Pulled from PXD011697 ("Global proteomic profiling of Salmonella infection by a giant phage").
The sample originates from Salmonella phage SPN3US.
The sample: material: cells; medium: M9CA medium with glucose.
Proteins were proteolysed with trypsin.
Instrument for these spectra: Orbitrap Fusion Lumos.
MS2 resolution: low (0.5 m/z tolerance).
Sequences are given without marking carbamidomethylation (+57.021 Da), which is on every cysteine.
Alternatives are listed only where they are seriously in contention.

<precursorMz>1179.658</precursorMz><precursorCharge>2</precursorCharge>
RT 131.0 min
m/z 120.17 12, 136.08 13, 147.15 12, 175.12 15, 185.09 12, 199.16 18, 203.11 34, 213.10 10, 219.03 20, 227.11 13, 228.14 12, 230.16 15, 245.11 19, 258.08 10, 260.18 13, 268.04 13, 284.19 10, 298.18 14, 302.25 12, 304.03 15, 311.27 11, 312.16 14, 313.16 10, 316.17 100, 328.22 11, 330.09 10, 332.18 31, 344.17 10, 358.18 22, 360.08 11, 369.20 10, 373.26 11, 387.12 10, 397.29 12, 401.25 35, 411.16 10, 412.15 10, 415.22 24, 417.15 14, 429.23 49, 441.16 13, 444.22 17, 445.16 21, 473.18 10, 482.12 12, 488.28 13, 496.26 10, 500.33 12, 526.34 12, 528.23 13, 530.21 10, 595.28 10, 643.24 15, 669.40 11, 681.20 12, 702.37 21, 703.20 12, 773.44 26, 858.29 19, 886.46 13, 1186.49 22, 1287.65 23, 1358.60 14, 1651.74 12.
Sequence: MALIVDPM[+15.9949]LATGGSVIATIDLLK [secure]
Mods: oxidation on M8; Chemical formula: C105H184N24O32S2; Monoisotopic mass: 2357.2950 Da; Explained intensity: 46%; Bonds covered: 15 of 22; Precursor neutral mass: 2357.301 Da
Peak identities: 147.15 y1, 260.18 y2, 373.26 y3, 488.28 y4, 702.37 y6, 773.44 y7, 886.46 y8, 1186.49 y12, 1287.65 y13, 1358.60 y14, 203.11 b2, 316.17 b3, 429.23 b4, 528.23 b5, 643.24 b6, 185.09 b2-H2O, 298.18 b3-H2O, 411.16 b4-H2O, 175.12 a2, 401.25 a4, 500.33 a5, 703.20 y6 M+1